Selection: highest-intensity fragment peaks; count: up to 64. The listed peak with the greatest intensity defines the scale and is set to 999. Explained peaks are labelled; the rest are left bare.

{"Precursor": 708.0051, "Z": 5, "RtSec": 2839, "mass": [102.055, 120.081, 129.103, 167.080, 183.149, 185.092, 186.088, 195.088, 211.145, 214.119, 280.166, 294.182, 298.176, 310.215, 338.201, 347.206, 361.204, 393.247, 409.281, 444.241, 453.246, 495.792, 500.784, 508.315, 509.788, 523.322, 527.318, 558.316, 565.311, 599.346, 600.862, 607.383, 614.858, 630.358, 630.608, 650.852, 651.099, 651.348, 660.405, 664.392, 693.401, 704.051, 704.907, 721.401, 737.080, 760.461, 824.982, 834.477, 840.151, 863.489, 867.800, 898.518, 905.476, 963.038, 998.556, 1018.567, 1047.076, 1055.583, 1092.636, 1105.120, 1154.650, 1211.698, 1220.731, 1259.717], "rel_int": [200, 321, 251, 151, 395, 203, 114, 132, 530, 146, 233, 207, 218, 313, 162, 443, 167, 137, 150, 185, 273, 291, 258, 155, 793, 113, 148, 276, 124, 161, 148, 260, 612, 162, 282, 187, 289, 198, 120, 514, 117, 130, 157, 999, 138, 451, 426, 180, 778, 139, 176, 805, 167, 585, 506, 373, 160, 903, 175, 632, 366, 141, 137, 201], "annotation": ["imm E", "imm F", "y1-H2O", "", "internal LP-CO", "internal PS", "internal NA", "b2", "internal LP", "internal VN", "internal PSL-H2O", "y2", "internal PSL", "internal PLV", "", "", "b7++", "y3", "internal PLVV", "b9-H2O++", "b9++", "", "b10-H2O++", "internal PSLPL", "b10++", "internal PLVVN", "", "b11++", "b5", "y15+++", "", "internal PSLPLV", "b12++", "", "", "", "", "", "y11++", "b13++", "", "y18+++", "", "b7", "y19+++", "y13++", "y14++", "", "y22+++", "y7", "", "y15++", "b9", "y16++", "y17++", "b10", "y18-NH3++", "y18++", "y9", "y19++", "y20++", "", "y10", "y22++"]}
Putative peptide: GHKIEGVPSLPLVVNAEFESLVKTKEVLEVFK
Chance of being right: 0.99
Monoisotopic mass: 3534.9702 Da | Matched intensity: 83% | Species: Methanococcus maripaludis | Measured neutral mass: 3534.989 Da | Residues whose order the peaks leave open: G1-H2, K3-E5, G6-V7, P8-S9, S20-L21, T24-K25, E26-E29, F31-K32

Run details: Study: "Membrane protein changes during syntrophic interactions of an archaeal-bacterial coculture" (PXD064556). The study covers Nitratidesulfovibrio vulgaris str. Hildenborough and Methanococcus maripaludis S2. The sample: treatment: monoculture; material: whole cells; medium: CCMA medium, anaerobic, 37 °C; time: stationary phase. The enzyme used for digestion was trypsin. The instrument was Orbitrap Exploris 480, and the fragmentation method was HCD.